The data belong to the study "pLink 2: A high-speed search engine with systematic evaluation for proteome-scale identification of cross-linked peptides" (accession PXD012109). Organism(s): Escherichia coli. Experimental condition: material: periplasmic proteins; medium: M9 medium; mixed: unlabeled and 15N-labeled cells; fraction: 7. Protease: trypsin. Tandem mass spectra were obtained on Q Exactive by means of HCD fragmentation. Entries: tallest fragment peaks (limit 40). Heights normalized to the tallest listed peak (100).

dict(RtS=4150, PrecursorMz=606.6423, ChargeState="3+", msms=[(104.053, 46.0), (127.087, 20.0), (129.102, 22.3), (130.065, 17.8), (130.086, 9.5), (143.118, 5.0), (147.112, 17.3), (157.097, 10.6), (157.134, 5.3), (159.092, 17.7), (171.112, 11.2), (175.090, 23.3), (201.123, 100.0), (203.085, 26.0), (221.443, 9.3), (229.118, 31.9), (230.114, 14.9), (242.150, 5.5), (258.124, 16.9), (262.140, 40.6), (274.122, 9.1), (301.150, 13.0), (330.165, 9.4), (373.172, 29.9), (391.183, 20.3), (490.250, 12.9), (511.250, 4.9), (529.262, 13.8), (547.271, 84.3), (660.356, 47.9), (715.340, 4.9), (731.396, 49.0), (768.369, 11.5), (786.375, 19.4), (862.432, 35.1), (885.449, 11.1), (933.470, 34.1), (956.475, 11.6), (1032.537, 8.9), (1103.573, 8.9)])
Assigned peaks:
104.053 imm M
129.102 y1-H2O
130.086 y1-NH3
143.118 int AV-CO
147.112 y1
157.097 int GV
159.092 imm W
171.112 int AV
175.090 int AM-CO
201.123 a2
203.085 int AM
229.118 b2
230.114 int TQ
242.150 int AVA
258.124 int AW
262.140 y2
274.122 int AMA
301.150 int TQA
330.165 b3
373.172 y3-H2O
391.183 y3
490.250 y4
511.250 b5-H2O
529.262 b5
547.271 y5
660.356 y6
715.340 b6
731.396 y7
768.369 b7-H2O
786.375 b7
862.432 y8
885.449 b8
933.470 y9
956.475 b9
1032.537 y10
1103.573 y11
Candidates:
* DLTQAWAVAMALGVEDK (0.99)
Chemical formula: C80H128N20O26S
Monoisotopic mass: 1816.9029 Da
Mass error: +1.2 ppm
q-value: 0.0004
Taxon: Escherichia coli